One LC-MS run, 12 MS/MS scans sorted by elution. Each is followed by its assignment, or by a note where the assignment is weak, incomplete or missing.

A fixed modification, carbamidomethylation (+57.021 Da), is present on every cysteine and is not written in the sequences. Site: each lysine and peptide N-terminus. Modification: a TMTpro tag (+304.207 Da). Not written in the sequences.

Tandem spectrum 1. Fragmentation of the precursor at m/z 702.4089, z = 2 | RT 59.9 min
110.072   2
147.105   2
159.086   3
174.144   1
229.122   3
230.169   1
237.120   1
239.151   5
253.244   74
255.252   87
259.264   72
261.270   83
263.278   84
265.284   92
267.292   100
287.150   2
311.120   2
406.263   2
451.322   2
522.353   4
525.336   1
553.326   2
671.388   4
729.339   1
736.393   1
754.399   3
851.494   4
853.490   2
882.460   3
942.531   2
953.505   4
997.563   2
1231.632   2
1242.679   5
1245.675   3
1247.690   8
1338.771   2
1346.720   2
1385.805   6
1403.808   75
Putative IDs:
1) TFSNQAK (confidence 0.65)
What each peak is:
451.322: y1+
522.353: y2+
851.494: y5+
406.263: b1+
553.326: b2+
754.399: b4+
882.460: b5+
953.505: b6+
736.393: b4-H2O+
525.336: a2+
1403.808: prec+

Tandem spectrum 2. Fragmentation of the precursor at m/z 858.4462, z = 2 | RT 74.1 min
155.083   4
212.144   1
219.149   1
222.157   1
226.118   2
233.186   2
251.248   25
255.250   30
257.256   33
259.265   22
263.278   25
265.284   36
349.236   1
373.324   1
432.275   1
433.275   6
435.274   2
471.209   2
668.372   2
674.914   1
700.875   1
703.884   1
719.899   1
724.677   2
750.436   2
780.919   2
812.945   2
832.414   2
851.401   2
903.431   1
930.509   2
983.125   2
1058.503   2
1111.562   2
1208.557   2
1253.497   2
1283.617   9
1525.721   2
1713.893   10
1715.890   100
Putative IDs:
1) QPGAMCVCGK (confidence 0.65)
What each peak is:
668.372: y3+
1058.503: y6+
1283.617: y9+
433.275: b1+
1208.557: b8+
1715.890: prec+

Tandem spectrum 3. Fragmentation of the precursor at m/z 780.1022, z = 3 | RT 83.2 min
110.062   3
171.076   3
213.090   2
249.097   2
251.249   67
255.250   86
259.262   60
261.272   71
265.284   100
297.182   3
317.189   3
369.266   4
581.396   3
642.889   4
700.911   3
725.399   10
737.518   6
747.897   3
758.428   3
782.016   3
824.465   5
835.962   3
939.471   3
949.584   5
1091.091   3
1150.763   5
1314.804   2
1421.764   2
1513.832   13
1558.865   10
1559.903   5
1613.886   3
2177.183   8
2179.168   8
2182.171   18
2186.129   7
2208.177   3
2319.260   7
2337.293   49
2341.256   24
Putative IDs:
1) KPDVTYSDVGGCK (confidence 0.70)
What each peak is:
725.399: y4+
824.465: y5+
939.471: y6+
737.518: b1+
369.266: b1++
949.584: b3+
1613.886: b9+
835.962: b10++

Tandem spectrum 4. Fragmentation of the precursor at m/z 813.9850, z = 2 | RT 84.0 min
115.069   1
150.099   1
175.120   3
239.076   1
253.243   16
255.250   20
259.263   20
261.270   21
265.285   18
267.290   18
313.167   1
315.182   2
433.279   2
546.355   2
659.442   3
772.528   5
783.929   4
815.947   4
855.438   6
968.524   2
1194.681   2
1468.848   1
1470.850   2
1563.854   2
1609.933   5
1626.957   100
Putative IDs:
1) QIIIPQNQVNR (confidence 0.85)
What each peak is:
175.120: y1+
855.438: y7+
968.524: y8+
1194.681: y10+
433.279: b1+
546.355: b2+
659.442: b3+
772.528: b4+
1626.957: prec+

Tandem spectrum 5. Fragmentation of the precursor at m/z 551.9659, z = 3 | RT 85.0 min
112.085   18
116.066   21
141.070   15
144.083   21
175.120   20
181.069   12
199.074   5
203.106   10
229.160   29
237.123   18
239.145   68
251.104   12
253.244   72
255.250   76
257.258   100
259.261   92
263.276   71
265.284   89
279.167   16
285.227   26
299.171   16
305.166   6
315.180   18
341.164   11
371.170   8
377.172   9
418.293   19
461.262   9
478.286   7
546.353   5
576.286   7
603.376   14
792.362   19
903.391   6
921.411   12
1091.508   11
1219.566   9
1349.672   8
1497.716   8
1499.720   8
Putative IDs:
1) LQGLESEDRFR (confidence 0.90)
What each peak is:
175.120: y1+
478.286: y3+
418.293: b1+
546.353: b2+
603.376: b3+
461.262: y3-NH3+
576.286: y4-NH3+
792.362: y6-NH3+
921.411: y7-NH3+
1091.508: y9-NH3+
1219.566: y10-NH3+
112.085: Imm-R-NH3

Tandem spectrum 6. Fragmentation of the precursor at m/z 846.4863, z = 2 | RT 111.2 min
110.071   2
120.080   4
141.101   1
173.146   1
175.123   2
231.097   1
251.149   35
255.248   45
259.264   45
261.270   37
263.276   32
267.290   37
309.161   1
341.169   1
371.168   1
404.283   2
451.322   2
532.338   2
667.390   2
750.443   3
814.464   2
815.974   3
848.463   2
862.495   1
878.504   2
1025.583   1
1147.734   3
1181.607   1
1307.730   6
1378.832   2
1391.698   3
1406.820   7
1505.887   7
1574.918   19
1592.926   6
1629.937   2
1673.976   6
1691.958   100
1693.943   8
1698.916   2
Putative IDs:
1) VQAFQFTDK (confidence 0.75)
What each peak is:
451.322: y1+
667.390: y3+
814.464: y4+
404.283: b1+
532.338: b2+
750.443: b4+
878.504: b5+
1025.583: b6+
1691.958: prec+
120.080: Imm-F

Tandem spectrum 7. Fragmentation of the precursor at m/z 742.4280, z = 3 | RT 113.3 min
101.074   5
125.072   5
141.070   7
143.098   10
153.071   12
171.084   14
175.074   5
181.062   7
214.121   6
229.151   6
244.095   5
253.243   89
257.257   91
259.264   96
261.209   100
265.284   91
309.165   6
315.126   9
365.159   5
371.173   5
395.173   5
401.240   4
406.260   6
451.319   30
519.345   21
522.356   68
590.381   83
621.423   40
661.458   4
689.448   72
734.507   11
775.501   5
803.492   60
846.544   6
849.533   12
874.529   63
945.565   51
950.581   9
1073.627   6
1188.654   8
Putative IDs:
1) TLAVNAAQDSTDLVAK (confidence 0.99)
What each peak is:
451.319: y1+
522.356: y2+
621.423: y3+
734.507: y4+
849.533: y5+
950.581: y6+
406.260: b1+
519.345: b2+
590.381: b3+
689.448: b4+
803.492: b5+
874.529: b6+
945.565: b7+
1073.627: b8+
1188.654: b9+
661.458: a4+
775.501: a5+
315.126: internal-AQD

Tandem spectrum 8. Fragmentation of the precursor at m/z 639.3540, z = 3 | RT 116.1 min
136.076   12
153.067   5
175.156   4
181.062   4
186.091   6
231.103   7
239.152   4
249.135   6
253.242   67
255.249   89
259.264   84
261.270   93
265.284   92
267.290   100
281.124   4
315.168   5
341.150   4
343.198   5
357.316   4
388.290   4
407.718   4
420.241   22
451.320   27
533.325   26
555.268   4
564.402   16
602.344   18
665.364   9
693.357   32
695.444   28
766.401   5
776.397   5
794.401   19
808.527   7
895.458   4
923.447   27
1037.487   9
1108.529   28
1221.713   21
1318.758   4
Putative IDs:
1) DLCTENAIMLK (confidence 0.99)
What each peak is:
451.320: y1+
564.402: y2+
695.444: y3+
808.527: y4+
420.241: b1+
533.325: b2+
693.357: b3+
794.401: b4+
923.447: b5+
1037.487: b6+
1108.529: b7+
776.397: b4-H2O+
665.364: a3+

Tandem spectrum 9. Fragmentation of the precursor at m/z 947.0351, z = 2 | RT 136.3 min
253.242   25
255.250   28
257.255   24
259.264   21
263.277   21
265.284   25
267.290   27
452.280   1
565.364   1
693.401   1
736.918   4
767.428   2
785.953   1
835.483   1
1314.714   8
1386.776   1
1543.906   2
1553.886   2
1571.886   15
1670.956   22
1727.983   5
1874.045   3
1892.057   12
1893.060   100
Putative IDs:
1) FISDKDASVVGF (confidence 0.90)
What each peak is:
452.280: b1+
565.364: b2+
767.428: b4+
693.401: b7++
736.918: b8++
1571.886: b9+
1670.956: b10+
1727.983: b11+
1553.886: b9-H2O+
1893.060: prec+

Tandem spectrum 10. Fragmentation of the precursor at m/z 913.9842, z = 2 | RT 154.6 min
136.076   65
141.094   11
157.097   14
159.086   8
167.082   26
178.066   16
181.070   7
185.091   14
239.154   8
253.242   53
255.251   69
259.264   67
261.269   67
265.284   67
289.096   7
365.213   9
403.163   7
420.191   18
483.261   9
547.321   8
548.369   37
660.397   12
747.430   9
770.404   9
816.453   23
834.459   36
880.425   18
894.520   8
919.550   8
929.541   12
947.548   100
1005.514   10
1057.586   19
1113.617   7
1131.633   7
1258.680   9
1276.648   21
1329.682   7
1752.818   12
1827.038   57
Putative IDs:
1) NQLSSLPSYICQL (confidence 0.99)
What each peak is:
420.191: y3+
880.425: y7+
547.321: b2+
660.397: b3+
747.430: b4+
834.459: b5+
947.548: b6+
1131.633: b8+
403.163: y3-NH3+
816.453: b5-H2O+
929.541: b6-H2O+
1113.617: b8-H2O+
919.550: a6+
136.076: Imm-Y

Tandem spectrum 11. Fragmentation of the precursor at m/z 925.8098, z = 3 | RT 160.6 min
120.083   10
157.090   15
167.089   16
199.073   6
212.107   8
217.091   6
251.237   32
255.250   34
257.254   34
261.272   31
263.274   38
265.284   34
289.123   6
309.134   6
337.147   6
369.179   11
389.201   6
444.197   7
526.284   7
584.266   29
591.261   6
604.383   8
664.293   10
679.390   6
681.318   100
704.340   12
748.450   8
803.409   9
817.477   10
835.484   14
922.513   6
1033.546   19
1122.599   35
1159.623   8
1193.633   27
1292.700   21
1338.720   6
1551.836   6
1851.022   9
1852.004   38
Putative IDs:
1) VLSGSSSEAAVPSVCFLVPPPNQE (confidence 0.90)
What each peak is:
584.266: y5+
681.318: y6+
748.450: b5+
835.484: b6+
922.513: b7+
1122.599: b9+
1193.633: b10+
1292.700: b11+
664.293: y6-NH3+
817.477: b6-H2O+
1033.546: b8-H2O+
591.261: internal-PSVCF
704.340: internal-PSVCFL
120.083: Imm-F

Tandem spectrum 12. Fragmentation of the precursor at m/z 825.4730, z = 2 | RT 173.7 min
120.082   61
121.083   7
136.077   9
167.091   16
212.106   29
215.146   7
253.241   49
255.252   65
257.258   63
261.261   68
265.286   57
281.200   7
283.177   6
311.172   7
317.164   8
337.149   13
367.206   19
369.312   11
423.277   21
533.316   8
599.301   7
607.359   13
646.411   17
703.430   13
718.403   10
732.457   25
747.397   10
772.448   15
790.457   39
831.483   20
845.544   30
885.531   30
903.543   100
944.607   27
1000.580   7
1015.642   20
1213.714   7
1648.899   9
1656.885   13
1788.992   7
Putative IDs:
1) EVLGSLPNVFSAL (confidence 0.99)
What each peak is:
747.397: y7+
533.316: b2+
646.411: b3+
703.430: b4+
790.457: b5+
903.543: b6+
1000.580: b7+
1213.714: b9+
772.448: b5-H2O+
885.531: b6-H2O+
311.172: internal-PNV
120.082: Imm-F

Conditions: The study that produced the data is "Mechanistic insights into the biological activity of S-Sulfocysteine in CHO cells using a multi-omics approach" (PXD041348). Biological source: Cricetulus griseus. Protein cleavage by trypsin. Tandem mass spectra were obtained on timsTOF Pro.